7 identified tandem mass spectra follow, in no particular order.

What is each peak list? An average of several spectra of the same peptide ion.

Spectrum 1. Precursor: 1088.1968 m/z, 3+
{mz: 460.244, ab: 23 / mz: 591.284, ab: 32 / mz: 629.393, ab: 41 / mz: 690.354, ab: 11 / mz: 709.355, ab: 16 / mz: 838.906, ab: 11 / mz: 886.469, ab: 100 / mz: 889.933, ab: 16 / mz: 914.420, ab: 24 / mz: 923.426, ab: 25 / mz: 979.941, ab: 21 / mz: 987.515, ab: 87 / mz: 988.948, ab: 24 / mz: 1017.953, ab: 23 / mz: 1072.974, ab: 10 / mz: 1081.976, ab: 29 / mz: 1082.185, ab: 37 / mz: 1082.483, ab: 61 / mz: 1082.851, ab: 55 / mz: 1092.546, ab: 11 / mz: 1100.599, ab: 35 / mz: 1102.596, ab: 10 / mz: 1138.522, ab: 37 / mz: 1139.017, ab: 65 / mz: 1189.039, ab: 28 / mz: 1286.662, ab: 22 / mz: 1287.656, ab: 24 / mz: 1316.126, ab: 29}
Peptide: ISLSEFHAADEVWTTGTMGEITPVVMIDGR (90%)
Modified residues: none; Calculated monoisotopic mass: 3261.5686 Da
Peaks accounted for:
{mz: 460.244, ab: 23, id: y4 / mz: 591.284, ab: 32, id: y5 / mz: 629.393, ab: 41, id: n/a / mz: 690.354, ab: 11, id: y6 / mz: 709.355, ab: 16, id: y13(2+) / mz: 838.906, ab: 11, id: y16(2+) / mz: 886.469, ab: 100, id: y8 / mz: 889.933, ab: 16, id: n/a / mz: 914.420, ab: 24, id: b17-H2O(2+) / mz: 923.426, ab: 25, id: b17(2+) / mz: 979.941, ab: 21, id: b18-H2O(2+) / mz: 987.515, ab: 87, id: y9 / mz: 988.948, ab: 24, id: b18(2+) / mz: 1017.953, ab: 23, id: n/a / mz: 1072.974, ab: 10, id: b20-H2O(2+) / mz: 1081.976, ab: 29, id: b20(2+) / mz: 1082.185, ab: 37, id: prec-H2O(3+) / mz: 1082.483, ab: 61, id: b20(2+) iso1 / mz: 1082.851, ab: 55, id: n/a / mz: 1092.546, ab: 11, id: n/a / mz: 1100.599, ab: 35, id: y10 / mz: 1102.596, ab: 10, id: n/a / mz: 1138.522, ab: 37, id: b21(2+) / mz: 1139.017, ab: 65, id: b21(2+) iso1 / mz: 1189.039, ab: 28, id: b22(2+) / mz: 1286.662, ab: 22, id: y12 / mz: 1287.656, ab: 24, id: y12 iso1 / mz: 1316.126, ab: 29, id: n/a}

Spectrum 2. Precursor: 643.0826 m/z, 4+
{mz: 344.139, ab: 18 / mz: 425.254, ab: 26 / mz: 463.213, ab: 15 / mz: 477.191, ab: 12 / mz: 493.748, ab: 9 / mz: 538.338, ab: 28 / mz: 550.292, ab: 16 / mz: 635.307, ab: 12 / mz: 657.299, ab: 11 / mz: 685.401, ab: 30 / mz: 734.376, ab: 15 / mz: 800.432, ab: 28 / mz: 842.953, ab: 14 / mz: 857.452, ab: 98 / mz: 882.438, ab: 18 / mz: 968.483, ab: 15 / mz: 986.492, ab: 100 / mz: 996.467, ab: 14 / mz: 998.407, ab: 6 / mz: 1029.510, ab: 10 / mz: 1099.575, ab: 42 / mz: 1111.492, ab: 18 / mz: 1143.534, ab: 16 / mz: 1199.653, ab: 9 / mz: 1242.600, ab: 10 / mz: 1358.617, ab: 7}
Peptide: LDDFVASHPELFVIEGDFIHLR (90%)
Modified residues: none; Calculated monoisotopic mass: 2568.3013 Da
Peaks accounted for:
{mz: 344.139, ab: 18, id: b3 / mz: 425.254, ab: 26, id: y3 / mz: 463.213, ab: 15, id: n/a / mz: 477.191, ab: 12, id: int(DDFV) / mz: 493.748, ab: 9, id: y8(2+) / mz: 538.338, ab: 28, id: y4 / mz: 550.292, ab: 16, id: y9(2+) / mz: 635.307, ab: 12, id: n/a / mz: 657.299, ab: 11, id: n/a / mz: 685.401, ab: 30, id: y5 / mz: 734.376, ab: 15, id: n/a / mz: 800.432, ab: 28, id: y6 / mz: 842.953, ab: 14, id: y14(2+) / mz: 857.452, ab: 98, id: y7 / mz: 882.438, ab: 18, id: n/a / mz: 968.483, ab: 15, id: y8-H2O / mz: 986.492, ab: 100, id: y8 / mz: 996.467, ab: 14, id: n/a / mz: 998.407, ab: 6, id: n/a / mz: 1029.510, ab: 10, id: n/a / mz: 1099.575, ab: 42, id: y9 / mz: 1111.492, ab: 18, id: b10 / mz: 1143.534, ab: 16, id: n/a / mz: 1199.653, ab: 9, id: n/a / mz: 1242.600, ab: 10, id: n/a / mz: 1358.617, ab: 7, id: n/a}

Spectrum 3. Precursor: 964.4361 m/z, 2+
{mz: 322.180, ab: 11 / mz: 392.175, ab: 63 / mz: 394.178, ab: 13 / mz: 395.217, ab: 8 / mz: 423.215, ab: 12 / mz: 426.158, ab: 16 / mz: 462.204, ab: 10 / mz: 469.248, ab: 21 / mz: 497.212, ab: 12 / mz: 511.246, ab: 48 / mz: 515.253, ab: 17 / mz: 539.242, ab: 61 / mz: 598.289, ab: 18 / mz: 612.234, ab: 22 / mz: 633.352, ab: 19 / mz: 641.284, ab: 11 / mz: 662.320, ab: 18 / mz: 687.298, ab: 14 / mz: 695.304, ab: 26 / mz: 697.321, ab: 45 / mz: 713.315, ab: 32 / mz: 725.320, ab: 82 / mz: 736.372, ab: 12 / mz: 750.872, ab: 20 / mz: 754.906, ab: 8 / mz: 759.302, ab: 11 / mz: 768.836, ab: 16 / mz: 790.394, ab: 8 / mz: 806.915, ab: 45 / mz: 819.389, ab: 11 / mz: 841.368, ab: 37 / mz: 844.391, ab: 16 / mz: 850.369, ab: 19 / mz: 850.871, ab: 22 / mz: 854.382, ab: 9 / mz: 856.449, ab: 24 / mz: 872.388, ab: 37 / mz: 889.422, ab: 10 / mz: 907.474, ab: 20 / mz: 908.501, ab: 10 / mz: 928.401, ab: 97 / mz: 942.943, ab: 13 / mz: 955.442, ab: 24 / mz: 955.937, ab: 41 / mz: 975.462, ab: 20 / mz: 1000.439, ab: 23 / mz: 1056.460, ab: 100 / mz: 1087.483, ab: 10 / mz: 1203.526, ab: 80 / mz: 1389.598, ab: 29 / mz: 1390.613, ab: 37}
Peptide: LDYFWFQSQDEFFR (99%)
Modified residues: none; Calculated monoisotopic mass: 1926.8577 Da
Peaks accounted for:
{mz: 322.180, ab: 11, id: y2 / mz: 392.175, ab: 63, id: b3 / mz: 394.178, ab: 13, id: n/a / mz: 395.217, ab: 8, id: n/a / mz: 423.215, ab: 12, id: n/a / mz: 426.158, ab: 16, id: int(DYF) / mz: 462.204, ab: 10, id: int(WFQ) / mz: 469.248, ab: 21, id: y3 / mz: 497.212, ab: 12, id: int(YFW) / mz: 511.246, ab: 48, id: a4 / mz: 515.253, ab: 17, id: n/a / mz: 539.242, ab: 61, id: b4 / mz: 598.289, ab: 18, id: y4 / mz: 612.234, ab: 22, id: int(DYFW) / mz: 633.352, ab: 19, id: n/a / mz: 641.284, ab: 11, id: n/a / mz: 662.320, ab: 18, id: n/a / mz: 687.298, ab: 14, id: n/a / mz: 695.304, ab: 26, id: y10(2+) / mz: 697.321, ab: 45, id: a5 / mz: 713.315, ab: 32, id: y5 / mz: 725.320, ab: 82, id: b5 / mz: 736.372, ab: 12, id: n/a / mz: 750.872, ab: 20, id: n/a / mz: 754.906, ab: 8, id: n/a / mz: 759.302, ab: 11, id: n/a / mz: 768.836, ab: 16, id: y11(2+) / mz: 790.394, ab: 8, id: n/a / mz: 806.915, ab: 45, id: n/a / mz: 819.389, ab: 11, id: n/a / mz: 841.368, ab: 37, id: y6 / mz: 844.391, ab: 16, id: a6 / mz: 850.369, ab: 19, id: y12(2+) / mz: 850.871, ab: 22, id: y12(2+) iso1 / mz: 854.382, ab: 9, id: b6-H2O / mz: 856.449, ab: 24, id: n/a / mz: 872.388, ab: 37, id: b6 / mz: 889.422, ab: 10, id: n/a / mz: 907.474, ab: 20, id: n/a / mz: 908.501, ab: 10, id: n/a / mz: 928.401, ab: 97, id: y7 / mz: 942.943, ab: 13, id: n/a / mz: 955.442, ab: 24, id: n/a / mz: 955.937, ab: 41, id: n/a / mz: 975.462, ab: 20, id: n/a / mz: 1000.439, ab: 23, id: b7 / mz: 1056.460, ab: 100, id: y8 / mz: 1087.483, ab: 10, id: b8 / mz: 1203.526, ab: 80, id: y9 / mz: 1389.598, ab: 29, id: y10 / mz: 1390.613, ab: 37, id: y10 iso1}

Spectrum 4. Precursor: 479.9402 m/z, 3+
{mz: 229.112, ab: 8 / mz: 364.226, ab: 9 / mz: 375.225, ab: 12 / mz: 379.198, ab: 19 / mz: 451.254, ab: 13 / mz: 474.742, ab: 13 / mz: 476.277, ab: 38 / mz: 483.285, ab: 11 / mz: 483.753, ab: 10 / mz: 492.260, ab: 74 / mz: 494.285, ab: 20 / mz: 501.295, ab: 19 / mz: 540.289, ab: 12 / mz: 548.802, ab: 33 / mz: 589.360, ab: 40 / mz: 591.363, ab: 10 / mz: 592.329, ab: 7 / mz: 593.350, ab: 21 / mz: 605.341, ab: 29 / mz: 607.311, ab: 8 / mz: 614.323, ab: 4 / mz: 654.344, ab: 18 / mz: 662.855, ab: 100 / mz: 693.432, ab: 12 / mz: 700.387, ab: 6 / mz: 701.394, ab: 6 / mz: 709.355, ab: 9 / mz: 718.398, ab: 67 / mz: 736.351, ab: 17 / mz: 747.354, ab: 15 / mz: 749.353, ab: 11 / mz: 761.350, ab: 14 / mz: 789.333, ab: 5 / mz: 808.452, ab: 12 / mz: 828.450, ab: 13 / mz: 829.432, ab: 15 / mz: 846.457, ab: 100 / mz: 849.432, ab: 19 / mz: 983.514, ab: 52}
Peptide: LDILHQELTSIR (99%)
Modified residues: none; Calculated monoisotopic mass: 1436.7987 Da
Peaks accounted for:
{mz: 229.112, ab: 8, id: b2 / mz: 364.226, ab: 9, id: int(ILH) / mz: 375.225, ab: 12, id: y3 / mz: 379.198, ab: 19, id: int(LHQ) / mz: 451.254, ab: 13, id: n/a / mz: 474.742, ab: 13, id: n/a / mz: 476.277, ab: 38, id: y4 / mz: 483.285, ab: 11, id: n/a / mz: 483.753, ab: 10, id: y8-NH3(2+) / mz: 492.260, ab: 74, id: y8(2+) / mz: 494.285, ab: 20, id: n/a / mz: 501.295, ab: 19, id: n/a / mz: 540.289, ab: 12, id: y9-NH3(2+) / mz: 548.802, ab: 33, id: y9(2+) / mz: 589.360, ab: 40, id: y5 / mz: 591.363, ab: 10, id: n/a / mz: 592.329, ab: 7, id: b5 / mz: 593.350, ab: 21, id: n/a / mz: 605.341, ab: 29, id: y10(2+) / mz: 607.311, ab: 8, id: n/a / mz: 614.323, ab: 4, id: n/a / mz: 654.344, ab: 18, id: y11-NH3(2+) / mz: 662.855, ab: 100, id: y11(2+) / mz: 693.432, ab: 12, id: n/a / mz: 700.387, ab: 6, id: y6-H2O / mz: 701.394, ab: 6, id: n/a / mz: 709.355, ab: 9, id: n/a / mz: 718.398, ab: 67, id: y6 / mz: 736.351, ab: 17, id: n/a / mz: 747.354, ab: 15, id: n/a / mz: 749.353, ab: 11, id: n/a / mz: 761.350, ab: 14, id: n/a / mz: 789.333, ab: 5, id: n/a / mz: 808.452, ab: 12, id: n/a / mz: 828.450, ab: 13, id: y7-H2O / mz: 829.432, ab: 15, id: y7-NH3 / mz: 846.457, ab: 100, id: y7 / mz: 849.432, ab: 19, id: b7 / mz: 983.514, ab: 52, id: y8}

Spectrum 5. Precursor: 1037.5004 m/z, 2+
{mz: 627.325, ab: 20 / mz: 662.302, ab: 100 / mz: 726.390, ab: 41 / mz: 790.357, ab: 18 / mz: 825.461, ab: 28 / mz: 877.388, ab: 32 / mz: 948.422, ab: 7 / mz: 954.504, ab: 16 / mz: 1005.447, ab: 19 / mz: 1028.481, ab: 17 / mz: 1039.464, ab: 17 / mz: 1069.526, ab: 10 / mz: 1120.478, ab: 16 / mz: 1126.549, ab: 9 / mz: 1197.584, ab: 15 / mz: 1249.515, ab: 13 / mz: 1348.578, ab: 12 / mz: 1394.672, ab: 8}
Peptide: GVVIEEVVEDGASQPSSSER (90%)
Modified residues: none; Calculated monoisotopic mass: 2072.9862 Da
Peaks accounted for:
{mz: 627.325, ab: 20, id: b6 / mz: 662.302, ab: 100, id: y6 / mz: 726.390, ab: 41, id: b7 / mz: 790.357, ab: 18, id: y7 / mz: 825.461, ab: 28, id: b8 / mz: 877.388, ab: 32, id: y8 / mz: 948.422, ab: 7, id: y9 / mz: 954.504, ab: 16, id: b9 / mz: 1005.447, ab: 19, id: y10 / mz: 1028.481, ab: 17, id: prec-H2O(2+) / mz: 1039.464, ab: 17, id: n/a / mz: 1069.526, ab: 10, id: b10 / mz: 1120.478, ab: 16, id: y11 / mz: 1126.549, ab: 9, id: b11 / mz: 1197.584, ab: 15, id: b12 / mz: 1249.515, ab: 13, id: y12 / mz: 1348.578, ab: 12, id: y13 / mz: 1394.672, ab: 8, id: b14-H2O}

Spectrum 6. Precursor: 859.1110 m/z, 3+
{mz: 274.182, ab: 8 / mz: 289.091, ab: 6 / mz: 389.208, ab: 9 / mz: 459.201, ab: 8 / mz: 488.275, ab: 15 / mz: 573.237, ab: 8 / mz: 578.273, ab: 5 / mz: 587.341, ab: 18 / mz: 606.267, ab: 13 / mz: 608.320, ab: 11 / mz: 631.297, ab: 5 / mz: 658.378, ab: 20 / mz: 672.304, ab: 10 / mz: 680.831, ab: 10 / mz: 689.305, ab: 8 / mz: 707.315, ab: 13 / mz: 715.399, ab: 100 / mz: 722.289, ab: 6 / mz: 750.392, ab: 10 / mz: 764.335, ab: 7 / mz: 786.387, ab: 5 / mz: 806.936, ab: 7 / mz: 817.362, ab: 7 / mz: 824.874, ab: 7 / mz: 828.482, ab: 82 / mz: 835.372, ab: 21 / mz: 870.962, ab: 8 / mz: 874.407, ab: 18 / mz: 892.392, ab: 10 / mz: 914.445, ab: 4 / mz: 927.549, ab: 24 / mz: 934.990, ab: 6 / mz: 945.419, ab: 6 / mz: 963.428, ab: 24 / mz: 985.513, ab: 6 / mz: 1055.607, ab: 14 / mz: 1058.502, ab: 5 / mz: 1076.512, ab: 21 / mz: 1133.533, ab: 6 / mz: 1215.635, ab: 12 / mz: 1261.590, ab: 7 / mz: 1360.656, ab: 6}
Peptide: ITDEFTGAGAIGQVC(cam)QVIGAVVDVR (99%)
Modified residues: carbamidomethylation on C15; Calculated monoisotopic mass: 2574.3112 Da; Protein: ATP synthase subunit beta, mitochondrial (ATPB, P19023); Protein positions: 72-96
Peaks accounted for:
{mz: 274.182, ab: 8, id: y2 / mz: 289.091, ab: 6, id: int(C(cam)Q) / mz: 389.208, ab: 9, id: y3 / mz: 459.201, ab: 8, id: b4 / mz: 488.275, ab: 15, id: y4 / mz: 573.237, ab: 8, id: n/a / mz: 578.273, ab: 5, id: a5 / mz: 587.341, ab: 18, id: y5 / mz: 606.267, ab: 13, id: b5 / mz: 608.320, ab: 11, id: y11(2+) / mz: 631.297, ab: 5, id: n/a / mz: 658.378, ab: 20, id: y6 / mz: 672.304, ab: 10, id: n/a / mz: 680.831, ab: 10, id: n/a / mz: 689.305, ab: 8, id: b6-H2O / mz: 707.315, ab: 13, id: b6 / mz: 715.399, ab: 100, id: y7 / mz: 722.289, ab: 6, id: n/a / mz: 750.392, ab: 10, id: y14(2+) / mz: 764.335, ab: 7, id: b7 / mz: 786.387, ab: 5, id: n/a / mz: 806.936, ab: 7, id: y15(2+) / mz: 817.362, ab: 7, id: b8-H2O / mz: 824.874, ab: 7, id: n/a / mz: 828.482, ab: 82, id: y8 / mz: 835.372, ab: 21, id: b8 / mz: 870.962, ab: 8, id: y17(2+) / mz: 874.407, ab: 18, id: n/a / mz: 892.392, ab: 10, id: b9 / mz: 914.445, ab: 4, id: n/a / mz: 927.549, ab: 24, id: y9 / mz: 934.990, ab: 6, id: y19(2+) / mz: 945.419, ab: 6, id: b10-H2O / mz: 963.428, ab: 24, id: b10 / mz: 985.513, ab: 6, id: y20(2+) / mz: 1055.607, ab: 14, id: y10 / mz: 1058.502, ab: 5, id: b11-H2O / mz: 1076.512, ab: 21, id: b11 / mz: 1133.533, ab: 6, id: b12 / mz: 1215.635, ab: 12, id: y11 / mz: 1261.590, ab: 7, id: b13 / mz: 1360.656, ab: 6, id: b14}

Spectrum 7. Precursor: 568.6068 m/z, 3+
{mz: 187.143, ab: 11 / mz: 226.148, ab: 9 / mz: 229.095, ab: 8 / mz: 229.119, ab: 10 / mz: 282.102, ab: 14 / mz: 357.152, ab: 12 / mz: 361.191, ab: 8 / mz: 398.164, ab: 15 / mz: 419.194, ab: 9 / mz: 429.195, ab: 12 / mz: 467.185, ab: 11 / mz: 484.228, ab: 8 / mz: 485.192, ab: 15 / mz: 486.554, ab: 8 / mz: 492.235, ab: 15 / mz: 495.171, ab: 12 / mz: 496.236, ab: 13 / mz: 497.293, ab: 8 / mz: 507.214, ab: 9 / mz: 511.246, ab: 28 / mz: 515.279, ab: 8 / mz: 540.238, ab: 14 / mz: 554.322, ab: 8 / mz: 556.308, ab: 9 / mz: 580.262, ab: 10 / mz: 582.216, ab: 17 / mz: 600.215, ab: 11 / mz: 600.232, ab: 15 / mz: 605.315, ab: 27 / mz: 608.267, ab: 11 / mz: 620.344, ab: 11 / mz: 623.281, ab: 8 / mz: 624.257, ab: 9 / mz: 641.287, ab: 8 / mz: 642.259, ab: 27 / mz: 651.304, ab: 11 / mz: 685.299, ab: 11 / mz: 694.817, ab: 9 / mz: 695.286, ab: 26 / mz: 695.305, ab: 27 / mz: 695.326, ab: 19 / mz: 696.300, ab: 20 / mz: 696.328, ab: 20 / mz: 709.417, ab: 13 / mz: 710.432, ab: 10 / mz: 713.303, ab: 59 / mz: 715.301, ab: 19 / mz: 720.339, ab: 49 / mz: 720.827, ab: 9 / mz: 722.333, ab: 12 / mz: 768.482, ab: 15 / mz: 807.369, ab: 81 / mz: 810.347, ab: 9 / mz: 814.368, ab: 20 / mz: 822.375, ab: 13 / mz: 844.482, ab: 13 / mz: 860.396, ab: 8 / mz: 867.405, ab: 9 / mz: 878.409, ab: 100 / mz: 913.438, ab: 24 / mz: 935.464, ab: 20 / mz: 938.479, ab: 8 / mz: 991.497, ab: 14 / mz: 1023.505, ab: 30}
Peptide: IDSPGGDALASDLMWR (99%)
Modified residues: none; Calculated monoisotopic mass: 1702.7985 Da
Peaks accounted for:
{mz: 187.143, ab: 11, id: n/a / mz: 226.148, ab: 9, id: n/a / mz: 229.095, ab: 8, id: n/a / mz: 229.119, ab: 10, id: b2 / mz: 282.102, ab: 14, id: n/a / mz: 357.152, ab: 12, id: n/a / mz: 361.191, ab: 8, id: y2 / mz: 398.164, ab: 15, id: int(PGGDA) / mz: 419.194, ab: 9, id: n/a / mz: 429.195, ab: 12, id: n/a / mz: 467.185, ab: 11, id: n/a / mz: 484.228, ab: 8, id: n/a / mz: 485.192, ab: 15, id: n/a / mz: 486.554, ab: 8, id: n/a / mz: 492.235, ab: 15, id: y3 / mz: 495.171, ab: 12, id: n/a / mz: 496.236, ab: 13, id: y8(2+) / mz: 497.293, ab: 8, id: n/a / mz: 507.214, ab: 9, id: n/a / mz: 511.246, ab: 28, id: int(PGGDAL) / mz: 515.279, ab: 8, id: n/a / mz: 540.238, ab: 14, id: n/a / mz: 554.322, ab: 8, id: n/a / mz: 556.308, ab: 9, id: n/a / mz: 580.262, ab: 10, id: y10-H2O(2+) / mz: 582.216, ab: 17, id: n/a / mz: 600.215, ab: 11, id: n/a / mz: 600.232, ab: 15, id: n/a / mz: 605.315, ab: 27, id: y4 / mz: 608.267, ab: 11, id: n/a / mz: 620.344, ab: 11, id: n/a / mz: 623.281, ab: 8, id: n/a / mz: 624.257, ab: 9, id: b7-H2O / mz: 641.287, ab: 8, id: n/a / mz: 642.259, ab: 27, id: b7 / mz: 651.304, ab: 11, id: n/a / mz: 685.299, ab: 11, id: a8 / mz: 694.817, ab: 9, id: y13(2+) / mz: 695.286, ab: 26, id: n/a / mz: 695.305, ab: 27, id: b8-H2O / mz: 695.326, ab: 19, id: n/a / mz: 696.300, ab: 20, id: b8-H2O iso1 / mz: 696.328, ab: 20, id: n/a / mz: 709.417, ab: 13, id: n/a / mz: 710.432, ab: 10, id: n/a / mz: 713.303, ab: 59, id: b8 / mz: 715.301, ab: 19, id: n/a / mz: 720.339, ab: 49, id: y5 / mz: 720.827, ab: 9, id: n/a / mz: 722.333, ab: 12, id: n/a / mz: 768.482, ab: 15, id: n/a / mz: 807.369, ab: 81, id: y6 / mz: 810.347, ab: 9, id: n/a / mz: 814.368, ab: 20, id: n/a / mz: 822.375, ab: 13, id: n/a / mz: 844.482, ab: 13, id: n/a / mz: 860.396, ab: 8, id: y7-H2O / mz: 867.405, ab: 9, id: n/a / mz: 878.409, ab: 100, id: y7 / mz: 913.438, ab: 24, id: n/a / mz: 935.464, ab: 20, id: n/a / mz: 938.479, ab: 8, id: n/a / mz: 991.497, ab: 14, id: y8 / mz: 1023.505, ab: 30, id: n/a}

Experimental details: The sample originates from Zea mays. Fragmentation was done with CID.